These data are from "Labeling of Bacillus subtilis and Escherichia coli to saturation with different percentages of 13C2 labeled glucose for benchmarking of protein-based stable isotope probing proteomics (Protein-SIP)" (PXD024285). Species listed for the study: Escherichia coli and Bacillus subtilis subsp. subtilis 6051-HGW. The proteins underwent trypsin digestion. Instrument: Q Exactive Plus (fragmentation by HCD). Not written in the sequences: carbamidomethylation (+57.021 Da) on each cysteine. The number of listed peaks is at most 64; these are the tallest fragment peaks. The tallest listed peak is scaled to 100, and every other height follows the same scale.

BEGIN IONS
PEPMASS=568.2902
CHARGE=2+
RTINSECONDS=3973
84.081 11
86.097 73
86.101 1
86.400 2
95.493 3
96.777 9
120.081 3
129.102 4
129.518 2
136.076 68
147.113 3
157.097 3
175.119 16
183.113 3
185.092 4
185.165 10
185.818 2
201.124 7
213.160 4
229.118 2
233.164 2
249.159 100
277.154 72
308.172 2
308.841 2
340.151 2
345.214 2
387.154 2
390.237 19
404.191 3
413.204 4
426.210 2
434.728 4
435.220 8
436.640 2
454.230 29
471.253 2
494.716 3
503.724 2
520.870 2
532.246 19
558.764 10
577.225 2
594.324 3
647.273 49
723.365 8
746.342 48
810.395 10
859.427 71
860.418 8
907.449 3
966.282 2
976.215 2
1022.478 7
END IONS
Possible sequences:
* IYLVDQNDR (99%)
Precursor mass error: -1.0 ppm
Explained intensity: 75%
Source protein: Outer membrane protein assembly factor BamB (bamB, P77774)
Residues: 296-304
Taxon: Escherichia coli
Stretches of unproven order: I1-Y2, N7-D8
What each peak is:
* 86.10 = Imm-L/I
* 136.08 = Imm-Y
* 175.12 = y1
* 185.17 = LV-CO internal
* 213.16 = LV internal
* 249.16 = a2
* 277.15 = b2
* 390.24 = b3
* 404.19 = y3
* 532.25 = y4
* 647.27 = y5
* 746.34 = y6
* 859.43 = y7